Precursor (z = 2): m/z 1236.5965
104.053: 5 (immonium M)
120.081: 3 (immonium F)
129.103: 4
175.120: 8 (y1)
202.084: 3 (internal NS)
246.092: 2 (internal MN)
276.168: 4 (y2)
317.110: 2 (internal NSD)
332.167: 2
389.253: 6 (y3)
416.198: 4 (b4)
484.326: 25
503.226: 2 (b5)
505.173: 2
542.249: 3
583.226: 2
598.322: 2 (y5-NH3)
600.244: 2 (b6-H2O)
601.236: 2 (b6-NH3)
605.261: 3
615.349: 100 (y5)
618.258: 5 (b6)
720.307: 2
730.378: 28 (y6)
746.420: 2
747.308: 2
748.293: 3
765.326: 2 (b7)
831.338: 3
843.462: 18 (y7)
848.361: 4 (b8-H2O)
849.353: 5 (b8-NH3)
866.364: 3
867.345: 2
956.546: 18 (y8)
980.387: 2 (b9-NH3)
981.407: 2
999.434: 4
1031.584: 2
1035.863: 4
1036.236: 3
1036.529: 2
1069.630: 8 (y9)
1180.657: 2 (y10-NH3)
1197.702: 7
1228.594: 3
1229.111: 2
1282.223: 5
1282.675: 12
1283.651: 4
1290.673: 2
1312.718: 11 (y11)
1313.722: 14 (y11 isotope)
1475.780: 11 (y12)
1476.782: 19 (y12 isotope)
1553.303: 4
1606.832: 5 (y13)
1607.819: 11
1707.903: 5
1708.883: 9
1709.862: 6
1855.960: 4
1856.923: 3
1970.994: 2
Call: LGMNSDFTMYDQLLLDPELTR
Estimated probability: 99%
Molecular formula: C108H170N26O36S2
Calculated mass: 2471.1712 Da
Explained intensity: 66%
Source protein: Alcohol dehydrogenase, iron-containing (DVU_0353, Q72F61)
Neutral mass: 2471.178 Da
Residues the ladder does not order: L1-N4, D11-Q12, P17-E18

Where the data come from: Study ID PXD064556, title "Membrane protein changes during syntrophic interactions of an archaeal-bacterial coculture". Species in the dataset: Nitratidesulfovibrio vulgaris str. Hildenborough and Methanococcus maripaludis S2. Recorded for this sample: material: whole cells; medium: CCMA medium, anaerobic, 37 °C; time: stationary phase. Digestion protease: trypsin. The fragmentation method was HCD, and the measurements were made on Orbitrap Exploris 480.